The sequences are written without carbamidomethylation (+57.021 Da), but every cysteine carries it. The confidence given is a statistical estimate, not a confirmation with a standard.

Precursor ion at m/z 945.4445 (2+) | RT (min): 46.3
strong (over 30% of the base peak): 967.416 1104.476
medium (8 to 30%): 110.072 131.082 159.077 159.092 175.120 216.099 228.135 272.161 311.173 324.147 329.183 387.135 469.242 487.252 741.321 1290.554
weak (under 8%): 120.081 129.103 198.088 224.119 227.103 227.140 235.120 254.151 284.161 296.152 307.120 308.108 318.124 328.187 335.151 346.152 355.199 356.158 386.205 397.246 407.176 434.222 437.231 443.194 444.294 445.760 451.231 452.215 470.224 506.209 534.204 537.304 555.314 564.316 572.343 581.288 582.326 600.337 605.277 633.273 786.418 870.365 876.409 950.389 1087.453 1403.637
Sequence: SALNTLWHPECFVCR, 99%
Mods: only the fixed ones
Monoisotopic mass: 1888.8713 Da
Error: +1.7 ppm
Matched intensity: 85%
Backbone bonds with an ion: 13 of 14
Species: Homo sapiens
Observed mass: 1888.874 Da
Peaks accounted for: 967.42 (y7); 1104.48 (y8); 110.07 (Imm-H); 469.24 (b5-H2O); 1290.55 (y9); 741.32 (y5); 175.12 (y1); 216.10 (int NT); 329.18 (int LNT); 487.25 (b5); 228.14 (int LN); 272.16 (b3); 311.17 (int LNT-H2O); 324.15 (int WH); 159.08 (b2); 387.14 (int PEC); 159.09 (Imm-W); 131.08 (a2); 534.20 (int PECF); 950.39 (y7-NH3); 582.33 (b6-H2O); 318.12 (y2-NH3); 870.37 (y6); 386.21 (b4); 198.09 (int NT-H2O); 335.15 (y2); 633.27 (int PECFV); 235.12 (int HP); 600.34 (b6); 581.29 (y4); 470.22 (b5-NH3); 1403.64 (y10); 296.15 (int WH-CO); 120.08 (Imm-F); 786.42 (b7); 1087.45 (y8-NH3); 254.15 (b3-H2O); 437.23 (int LWH); 434.22 (y3); 407.18 (int CFV); 227.10 (int PE); 308.11 (int CF); 572.34 (a6)

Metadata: The sample originates from Homo sapiens. Experimental condition: clinical group: histologically normal; time: adult; material: monocytes; extract: basic reversed-phase peptide fractionation; method: basic reversed-phase fractionation, LTQ Orbitrap Velos; fraction: 01. These are HCD spectra.